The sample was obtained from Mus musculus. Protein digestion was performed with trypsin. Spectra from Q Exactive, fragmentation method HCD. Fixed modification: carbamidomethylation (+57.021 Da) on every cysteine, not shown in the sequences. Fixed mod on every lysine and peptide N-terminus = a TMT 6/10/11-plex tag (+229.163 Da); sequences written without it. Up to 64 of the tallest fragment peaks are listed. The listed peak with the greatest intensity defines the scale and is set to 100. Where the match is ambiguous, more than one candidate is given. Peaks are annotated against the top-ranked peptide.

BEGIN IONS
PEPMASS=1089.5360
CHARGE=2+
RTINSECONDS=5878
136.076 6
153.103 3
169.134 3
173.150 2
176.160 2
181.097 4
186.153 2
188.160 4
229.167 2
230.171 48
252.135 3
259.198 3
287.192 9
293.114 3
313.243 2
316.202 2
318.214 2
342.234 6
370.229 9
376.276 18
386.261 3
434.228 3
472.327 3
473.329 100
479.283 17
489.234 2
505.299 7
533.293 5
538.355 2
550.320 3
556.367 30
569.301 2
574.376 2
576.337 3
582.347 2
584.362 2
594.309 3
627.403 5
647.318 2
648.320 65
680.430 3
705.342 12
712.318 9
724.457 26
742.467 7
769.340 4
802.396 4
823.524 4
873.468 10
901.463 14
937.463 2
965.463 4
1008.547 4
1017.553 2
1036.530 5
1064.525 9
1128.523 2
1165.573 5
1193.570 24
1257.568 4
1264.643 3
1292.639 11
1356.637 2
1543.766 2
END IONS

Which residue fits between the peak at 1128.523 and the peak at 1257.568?
Peak-to-peak difference 129.045; matches glutamate (E), residue mass 129.043.

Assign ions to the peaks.
136.076 is imm(Y) | 230.171 is whole tag | 259.198 is a_1+ | 287.192 is b_1+ | 293.114 is YE internal | 370.229 is b_2-CH4SO+ | 376.276 is y_1+ | 434.228 is b_2+ | 473.329 is y_2+ | 489.234 is PVYE internal | 533.293 is b_3-CH4SO+ | 556.367 is y_3-H3PO4+ | 569.301 is a_3+ | 627.403 is y_4-H3PO4+ | 648.320 is b_4-CH4SO+ | 705.342 is b_5-CH4SO+ | 712.318 is b_4+ | 724.457 is y_5-H3PO4+ | 769.340 is b_5+ | 802.396 is b_6-CH4SO+ | 823.524 is y_6-H3PO4+ | 901.463 is b_7-CH4SO+ | 937.463 is a_7+ | 965.463 is b_7+ | 1064.525 is b_8-CH4SO+ | 1128.523 is b_8+ | 1193.570 is b_9-CH4SO+ | 1257.568 is b_9+ | 1292.639 is b_10-CH4SO+ | 1356.637 is b_10+

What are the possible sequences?
GM[Oxidation]YDGPVYEVPAT[Phospho]PK 99%

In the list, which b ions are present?
b1, b2, b4, b5, b7, b8, b9 and b10.

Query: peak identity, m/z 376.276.
m/z 376.276 corresponds to y_1+, i.e. the last residue (K), charge 1+.

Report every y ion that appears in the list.
y1 and y2.

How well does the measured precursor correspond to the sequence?
Calc. m/z 1089.5334, error +2.4 ppm.